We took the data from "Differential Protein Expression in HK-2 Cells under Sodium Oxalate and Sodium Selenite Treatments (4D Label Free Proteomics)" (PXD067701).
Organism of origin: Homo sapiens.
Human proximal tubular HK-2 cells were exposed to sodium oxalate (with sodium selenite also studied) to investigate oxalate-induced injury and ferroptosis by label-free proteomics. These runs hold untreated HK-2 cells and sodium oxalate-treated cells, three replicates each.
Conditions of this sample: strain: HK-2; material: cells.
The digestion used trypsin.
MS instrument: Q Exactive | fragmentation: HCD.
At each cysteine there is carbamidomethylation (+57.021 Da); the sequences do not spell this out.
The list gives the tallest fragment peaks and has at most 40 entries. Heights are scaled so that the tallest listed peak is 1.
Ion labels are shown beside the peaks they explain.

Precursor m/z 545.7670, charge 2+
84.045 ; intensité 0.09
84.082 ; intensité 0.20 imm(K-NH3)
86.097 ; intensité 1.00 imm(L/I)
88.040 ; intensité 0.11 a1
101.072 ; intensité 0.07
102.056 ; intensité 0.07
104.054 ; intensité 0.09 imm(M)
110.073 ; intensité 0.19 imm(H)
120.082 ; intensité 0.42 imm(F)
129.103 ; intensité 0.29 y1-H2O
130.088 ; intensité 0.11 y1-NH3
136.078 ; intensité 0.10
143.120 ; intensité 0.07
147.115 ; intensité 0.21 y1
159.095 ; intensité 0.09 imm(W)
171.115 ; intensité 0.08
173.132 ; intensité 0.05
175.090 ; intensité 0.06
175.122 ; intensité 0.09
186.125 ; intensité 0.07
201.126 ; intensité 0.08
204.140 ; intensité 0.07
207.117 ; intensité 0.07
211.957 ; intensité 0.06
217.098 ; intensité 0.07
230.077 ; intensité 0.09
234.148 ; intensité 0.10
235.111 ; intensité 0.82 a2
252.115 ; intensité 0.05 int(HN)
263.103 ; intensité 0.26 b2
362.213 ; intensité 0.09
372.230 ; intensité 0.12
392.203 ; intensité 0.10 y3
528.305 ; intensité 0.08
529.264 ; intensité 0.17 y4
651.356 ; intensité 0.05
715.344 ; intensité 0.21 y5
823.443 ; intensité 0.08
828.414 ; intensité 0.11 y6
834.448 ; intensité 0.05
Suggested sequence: DFLWHNMK (99%)
Modifications: none; Calculated monoisotopic mass: 1089.5066 Da; Error: +11.8 ppm; Intensity explained: 72%; Bond coverage: 5 of 7; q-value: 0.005; From protein: Transducin beta-like protein 3 (TBL3, Q12788); Protein positions: 782-789; Species: Homo sapiens; Termini: one end was not made by the enzyme; Order not shown by the fragments: D1-F2, N6-M7